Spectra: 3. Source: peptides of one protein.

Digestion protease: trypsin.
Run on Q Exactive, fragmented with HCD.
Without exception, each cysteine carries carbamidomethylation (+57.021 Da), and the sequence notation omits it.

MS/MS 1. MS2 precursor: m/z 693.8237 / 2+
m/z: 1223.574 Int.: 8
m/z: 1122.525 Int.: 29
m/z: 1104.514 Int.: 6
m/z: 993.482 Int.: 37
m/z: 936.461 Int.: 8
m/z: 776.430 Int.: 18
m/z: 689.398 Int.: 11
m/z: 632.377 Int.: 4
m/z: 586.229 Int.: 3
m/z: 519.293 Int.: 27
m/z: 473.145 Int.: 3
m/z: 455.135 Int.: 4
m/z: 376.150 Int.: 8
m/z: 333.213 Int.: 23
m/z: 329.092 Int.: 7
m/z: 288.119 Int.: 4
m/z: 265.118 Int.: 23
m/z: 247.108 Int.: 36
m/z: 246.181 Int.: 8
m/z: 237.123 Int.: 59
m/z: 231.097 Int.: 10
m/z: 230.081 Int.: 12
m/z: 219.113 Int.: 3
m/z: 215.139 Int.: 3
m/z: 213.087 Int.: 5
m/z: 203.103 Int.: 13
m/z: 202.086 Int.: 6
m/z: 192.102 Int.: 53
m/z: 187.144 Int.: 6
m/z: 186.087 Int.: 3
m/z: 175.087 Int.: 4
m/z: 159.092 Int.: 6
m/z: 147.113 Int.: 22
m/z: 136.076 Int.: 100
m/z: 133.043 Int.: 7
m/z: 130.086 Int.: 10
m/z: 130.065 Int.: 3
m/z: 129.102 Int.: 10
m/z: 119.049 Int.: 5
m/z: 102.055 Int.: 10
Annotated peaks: 147.11 y1, 246.18 y2, 333.21 y3, 519.29 y4, 632.38 y5, 689.40 y6, 776.43 y7, 936.46 y8, 993.48 y9, 1122.53 y10, 1223.57 y11, 265.12 b2, 129.10 y1-H2O, 130.09 y1-NH3, 1104.51 y10-H2O, 247.11 b2-H2O, 376.15 b3-H2O, 237.12 a2, 203.10 TE-CO internal, 213.09 TE-H2O internal, 231.10 TE internal, 288.12 TEG internal, 102.06 Imm-E, 133.04 Imm-C(cam), 136.08 Imm-Y, 159.09 Imm-W
Possible identities:
1) YTEGCSGIWSVK (confidence 99%)

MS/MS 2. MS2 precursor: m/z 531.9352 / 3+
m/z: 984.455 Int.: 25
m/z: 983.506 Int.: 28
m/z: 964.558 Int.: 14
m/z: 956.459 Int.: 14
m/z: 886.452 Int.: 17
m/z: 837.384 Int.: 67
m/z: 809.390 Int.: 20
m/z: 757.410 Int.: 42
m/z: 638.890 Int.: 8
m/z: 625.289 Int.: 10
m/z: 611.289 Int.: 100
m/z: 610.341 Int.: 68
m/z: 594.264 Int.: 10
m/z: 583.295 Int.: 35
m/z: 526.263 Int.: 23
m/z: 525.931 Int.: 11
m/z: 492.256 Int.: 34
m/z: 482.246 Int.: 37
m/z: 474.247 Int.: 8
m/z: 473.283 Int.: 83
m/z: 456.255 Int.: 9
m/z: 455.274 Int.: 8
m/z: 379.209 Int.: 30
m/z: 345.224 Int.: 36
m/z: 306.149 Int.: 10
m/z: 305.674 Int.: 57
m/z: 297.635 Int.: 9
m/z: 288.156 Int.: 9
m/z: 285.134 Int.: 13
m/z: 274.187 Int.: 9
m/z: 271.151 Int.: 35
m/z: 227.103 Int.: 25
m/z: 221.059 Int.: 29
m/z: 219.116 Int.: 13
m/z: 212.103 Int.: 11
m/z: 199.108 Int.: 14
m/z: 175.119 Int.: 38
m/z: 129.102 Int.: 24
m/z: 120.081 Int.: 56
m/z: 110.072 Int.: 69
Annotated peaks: 175.12 y1, 274.19 y2, 345.22 y3, 473.28 y4, 610.34 y5, 305.67 y5²⁺, 757.41 y6, 379.21 y6²⁺, 886.45 y7, 983.51 y8, 492.26 y8²⁺, 271.15 b2, 482.25 b4, 611.29 b5, 306.15 b5²⁺, 837.38 b7, 984.46 b8, 625.29 b10²⁺, 455.27 y4-H2O, 456.26 y4-NH3, 594.26 b5-NH3, 297.64 b5-NH3²⁺, 583.30 a5, 809.39 a7, 956.46 a8, 525.93 parent-H2O³⁺, 526.26 parent-NH3³⁺, 199.11 EP-CO internal, 212.10 NP internal, 227.10 EP internal, 285.13 FH internal, 110.07 Imm-H, 120.08 Imm-F
Possible identities:
1) RNPNEPEFHQAVR (confidence 99%)

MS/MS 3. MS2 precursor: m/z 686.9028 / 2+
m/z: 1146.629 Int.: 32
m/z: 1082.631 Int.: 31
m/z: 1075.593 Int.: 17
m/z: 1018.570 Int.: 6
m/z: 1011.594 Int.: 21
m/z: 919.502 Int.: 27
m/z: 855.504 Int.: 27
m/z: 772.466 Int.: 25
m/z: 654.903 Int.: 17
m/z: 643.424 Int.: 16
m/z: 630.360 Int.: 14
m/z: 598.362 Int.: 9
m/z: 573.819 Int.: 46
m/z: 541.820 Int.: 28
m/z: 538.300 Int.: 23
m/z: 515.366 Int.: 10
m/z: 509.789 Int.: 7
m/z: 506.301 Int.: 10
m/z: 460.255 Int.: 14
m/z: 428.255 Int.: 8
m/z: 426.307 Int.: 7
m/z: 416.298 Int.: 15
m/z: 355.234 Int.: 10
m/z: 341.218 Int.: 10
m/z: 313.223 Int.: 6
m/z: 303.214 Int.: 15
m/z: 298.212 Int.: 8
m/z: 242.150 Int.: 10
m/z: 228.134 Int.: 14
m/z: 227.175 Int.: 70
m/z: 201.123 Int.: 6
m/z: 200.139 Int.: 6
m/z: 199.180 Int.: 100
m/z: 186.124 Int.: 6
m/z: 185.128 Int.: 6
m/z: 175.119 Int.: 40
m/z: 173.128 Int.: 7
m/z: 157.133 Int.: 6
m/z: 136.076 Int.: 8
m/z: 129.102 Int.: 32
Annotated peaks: 175.12 y1, 303.21 y2, 416.30 y3, 515.37 y4, 643.42 y5, 772.47 y6, 919.50 y7, 460.26 y7²⁺, 1018.57 y8, 509.79 y8²⁺, 1075.59 y9, 538.30 y9²⁺, 1146.63 y10, 573.82 y10²⁺, 630.36 y11²⁺, 227.18 b2, 298.21 b3, 355.23 b4, 855.50 y7-CH4SO, 428.26 y7-CH4SO²⁺, 1011.59 y9-CH4SO, 506.30 y9-CH4SO²⁺, 1082.63 y10-CH4SO, 541.82 y10-CH4SO²⁺, 598.36 y11-CH4SO²⁺, 199.18 a2, 654.90 parent-CH4SO²⁺, 157.13 LA-CO internal, 185.13 LA internal, 200.14 QV-CO internal, 228.13 QV internal, 242.15 LAG internal, 341.22 QVI internal
Possible identities:
1) LLAGVM[Oxidation]EQVIKR (confidence 99%)

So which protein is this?
Glutamate dehydrogenase (Cthe_0374, A3DCD3, Acetivibrio thermocellus).

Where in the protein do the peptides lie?
LLAGVMEQVIKR (3-14), RNPNEPEFHQAVR (14-26), YTEGCSGIWSVK (300-311).

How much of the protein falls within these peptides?
The protein has 444 residues and they cover 36 of them (8%).